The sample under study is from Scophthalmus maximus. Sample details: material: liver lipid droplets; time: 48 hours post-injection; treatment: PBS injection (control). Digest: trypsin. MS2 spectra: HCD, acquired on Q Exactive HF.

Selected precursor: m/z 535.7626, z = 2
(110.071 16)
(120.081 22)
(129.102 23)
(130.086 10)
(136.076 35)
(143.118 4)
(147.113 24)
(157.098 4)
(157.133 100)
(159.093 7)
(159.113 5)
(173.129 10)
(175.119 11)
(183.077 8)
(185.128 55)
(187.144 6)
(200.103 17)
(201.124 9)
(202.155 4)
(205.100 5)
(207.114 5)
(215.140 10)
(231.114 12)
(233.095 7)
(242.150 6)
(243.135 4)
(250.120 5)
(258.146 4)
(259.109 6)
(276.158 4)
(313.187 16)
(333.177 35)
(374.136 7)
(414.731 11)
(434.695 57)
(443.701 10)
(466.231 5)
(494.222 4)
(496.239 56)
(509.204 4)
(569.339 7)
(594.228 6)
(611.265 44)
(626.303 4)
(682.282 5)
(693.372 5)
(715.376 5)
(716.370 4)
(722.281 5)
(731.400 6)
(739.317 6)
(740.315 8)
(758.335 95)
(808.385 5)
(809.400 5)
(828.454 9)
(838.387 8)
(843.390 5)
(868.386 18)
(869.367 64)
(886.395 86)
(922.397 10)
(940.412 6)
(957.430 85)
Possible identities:
1) LAQFDYGEK: near certain
Modified residues: none
Formula: C49H71N11O16
Intensity explained: 75%
Bonds covered: 8 of 8
Observed mass: 1069.511 Da
Order taken from the database: none
Marked peaks:
(110.071 16) [none]
(120.081 22) [imm F]
(129.102 23) [y1-18]
(130.086 10) [y1-17]
(136.076 35) [imm Y]
(143.118 4) [none]
(147.113 24) [y1]
(157.098 4) [none]
(157.133 100) [a2]
(159.093 7) [none]
(159.113 5) [none]
(173.129 10) [none]
(175.119 11) [none]
(183.077 8) [none]
(185.128 55) [b2]
(187.144 6) [none]
(200.103 17) [internal-AQ]
(201.124 9) [none]
(202.155 4) [none]
(205.100 5) [none]
(207.114 5) [none]
(215.140 10) [none]
(231.114 12) [none]
(233.095 7) [none]
(242.150 6) [none]
(243.135 4) [none]
(250.120 5) [none]
(258.146 4) [y2-18]
(259.109 6) [none]
(276.158 4) [y2]
(313.187 16) [b3]
(333.177 35) [y3]
(374.136 7) [none]
(414.731 11) [none]
(434.695 57) [y7-18^2]
(443.701 10) [y7^2]
(466.231 5) [none]
(494.222 4) [none]
(496.239 56) [y4]
(509.204 4) [none]
(569.339 7) [none]
(594.228 6) [none]
(611.265 44) [y5]
(626.303 4) [none]
(682.282 5) [none]
(693.372 5) [none]
(715.376 5) [none]
(716.370 4) [none]
(722.281 5) [none]
(731.400 6) [none]
(739.317 6) [none]
(740.315 8) [none]
(758.335 95) [y6]
(808.385 5) [none]
(809.400 5) [none]
(828.454 9) [none]
(838.387 8) [none]
(843.390 5) [none]
(868.386 18) [y7-18]
(869.367 64) [y7-17]
(886.395 86) [y7]
(922.397 10) [none]
(940.412 6) [y8-17]
(957.430 85) [y8]